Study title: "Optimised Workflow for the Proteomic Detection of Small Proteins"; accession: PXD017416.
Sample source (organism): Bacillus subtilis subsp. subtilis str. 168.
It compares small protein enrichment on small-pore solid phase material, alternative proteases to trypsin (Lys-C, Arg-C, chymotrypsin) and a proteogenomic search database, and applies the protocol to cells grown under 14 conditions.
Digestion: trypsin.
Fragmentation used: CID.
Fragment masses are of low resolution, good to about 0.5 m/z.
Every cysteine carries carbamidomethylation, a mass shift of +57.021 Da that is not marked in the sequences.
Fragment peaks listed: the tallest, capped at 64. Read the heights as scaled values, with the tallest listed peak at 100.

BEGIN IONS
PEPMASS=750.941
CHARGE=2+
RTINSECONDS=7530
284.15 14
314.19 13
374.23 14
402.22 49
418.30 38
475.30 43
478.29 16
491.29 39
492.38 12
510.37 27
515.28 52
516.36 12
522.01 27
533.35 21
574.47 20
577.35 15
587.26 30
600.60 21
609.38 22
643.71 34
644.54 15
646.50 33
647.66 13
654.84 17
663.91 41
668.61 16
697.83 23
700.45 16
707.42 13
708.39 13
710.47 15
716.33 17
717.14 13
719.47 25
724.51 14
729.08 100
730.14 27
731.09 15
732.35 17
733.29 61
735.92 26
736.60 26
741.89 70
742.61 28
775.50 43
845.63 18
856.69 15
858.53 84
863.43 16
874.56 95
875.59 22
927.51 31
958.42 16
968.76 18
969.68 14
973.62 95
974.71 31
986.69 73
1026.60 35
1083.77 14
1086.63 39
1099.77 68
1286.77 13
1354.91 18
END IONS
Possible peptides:
* [Carbamyl]-EIKTKVLNNGTLK (confidence 30%)
* EIK[Carbamyl]TKVLNNGTLK (confidence 15%)
* EIKTK[Carbamyl]VLNNGTLK (confidence 5%)
Same sequence; the site is what is uncertain.
Measured neutral mass: 1499.867 Da
Peak labels (first sequence): 858.53 y8, 986.69 y9, 741.89 precursor-H2O^2, 515.28 b4, 418.30 y4, 646.50 y6, 1354.91 b12, 968.76 y9-H2O, 1083.77 b9, 724.51 b6-H2O, 647.66 y6+i, 516.36 b4+i